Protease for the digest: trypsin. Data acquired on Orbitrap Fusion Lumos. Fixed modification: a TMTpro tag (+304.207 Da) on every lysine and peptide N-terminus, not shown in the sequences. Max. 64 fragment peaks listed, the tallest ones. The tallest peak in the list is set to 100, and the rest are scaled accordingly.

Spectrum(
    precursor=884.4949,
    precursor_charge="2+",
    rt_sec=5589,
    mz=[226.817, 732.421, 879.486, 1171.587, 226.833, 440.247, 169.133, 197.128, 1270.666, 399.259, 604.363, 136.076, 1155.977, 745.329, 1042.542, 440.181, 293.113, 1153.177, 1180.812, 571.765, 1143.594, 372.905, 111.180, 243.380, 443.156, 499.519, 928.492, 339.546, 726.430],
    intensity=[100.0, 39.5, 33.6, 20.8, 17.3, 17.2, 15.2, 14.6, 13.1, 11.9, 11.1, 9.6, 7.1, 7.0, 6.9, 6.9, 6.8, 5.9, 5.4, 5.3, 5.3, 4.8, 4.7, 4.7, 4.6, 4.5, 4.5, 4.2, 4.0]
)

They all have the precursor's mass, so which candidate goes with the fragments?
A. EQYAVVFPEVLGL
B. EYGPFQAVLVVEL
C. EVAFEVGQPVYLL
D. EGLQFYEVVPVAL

Best fit: D
Ion matches (b and y): 0 for A, 0 for B, 2 for C and 8 for D.

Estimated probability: 99%
Peak identities: 399.259 (y4), 726.430 (y7), 604.363 (b3), 732.421 (b4), 879.486 (b5), 1042.542 (b6), 1171.587 (b7), 1270.666 (b8), 1143.594 (a7), 440.181 (int(FYE)), 136.076 (immonium Y)